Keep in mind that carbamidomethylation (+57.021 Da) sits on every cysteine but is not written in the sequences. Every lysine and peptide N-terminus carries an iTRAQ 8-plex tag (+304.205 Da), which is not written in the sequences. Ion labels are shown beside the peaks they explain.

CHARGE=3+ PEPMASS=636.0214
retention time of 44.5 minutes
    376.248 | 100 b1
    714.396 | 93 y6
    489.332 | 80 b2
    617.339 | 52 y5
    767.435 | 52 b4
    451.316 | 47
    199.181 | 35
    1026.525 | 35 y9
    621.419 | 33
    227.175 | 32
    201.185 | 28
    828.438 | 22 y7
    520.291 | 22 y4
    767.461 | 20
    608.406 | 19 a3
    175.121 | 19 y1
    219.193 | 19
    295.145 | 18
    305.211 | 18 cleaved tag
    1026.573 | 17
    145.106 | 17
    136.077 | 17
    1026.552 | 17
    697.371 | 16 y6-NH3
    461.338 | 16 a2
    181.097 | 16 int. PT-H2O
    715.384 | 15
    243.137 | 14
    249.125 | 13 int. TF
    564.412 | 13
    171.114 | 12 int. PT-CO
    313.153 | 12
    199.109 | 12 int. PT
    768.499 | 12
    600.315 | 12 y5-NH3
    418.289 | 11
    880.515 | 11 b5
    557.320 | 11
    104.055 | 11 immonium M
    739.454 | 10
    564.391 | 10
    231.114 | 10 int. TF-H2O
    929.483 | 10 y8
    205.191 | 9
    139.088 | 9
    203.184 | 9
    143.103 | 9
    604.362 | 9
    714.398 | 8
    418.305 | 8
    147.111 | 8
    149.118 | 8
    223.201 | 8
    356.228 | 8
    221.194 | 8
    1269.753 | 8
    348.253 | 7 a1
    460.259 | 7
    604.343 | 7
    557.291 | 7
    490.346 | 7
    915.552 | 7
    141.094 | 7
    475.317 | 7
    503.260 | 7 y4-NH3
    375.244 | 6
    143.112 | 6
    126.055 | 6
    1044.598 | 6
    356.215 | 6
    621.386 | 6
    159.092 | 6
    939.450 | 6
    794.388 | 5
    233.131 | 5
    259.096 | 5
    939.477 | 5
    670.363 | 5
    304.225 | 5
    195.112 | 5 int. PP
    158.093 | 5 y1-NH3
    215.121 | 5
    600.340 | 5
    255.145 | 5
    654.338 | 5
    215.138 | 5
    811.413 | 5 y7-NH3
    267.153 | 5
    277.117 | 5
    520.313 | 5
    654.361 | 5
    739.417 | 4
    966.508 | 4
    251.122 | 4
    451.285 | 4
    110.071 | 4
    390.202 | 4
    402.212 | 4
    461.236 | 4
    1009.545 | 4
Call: AIFMIPTNPPPTFR - 0.99
Chemical formula: C83[13C]7H140N21[15N]O21S
Calculated monoisotopic mass: 1905.0489 Da
Precursor mass error: -3.4 ppm
Explained intensity: 48%
Cleavages seen: 10 of 13
Order taken from the database: F3-M4, P11-F13

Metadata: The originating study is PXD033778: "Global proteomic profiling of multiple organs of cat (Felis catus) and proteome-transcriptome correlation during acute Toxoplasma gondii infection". Sample source (organism): Felis catus. Recorded for this sample: time: 7 days post-infection. Protease used: trypsin. The data come from TripleTOF 5600.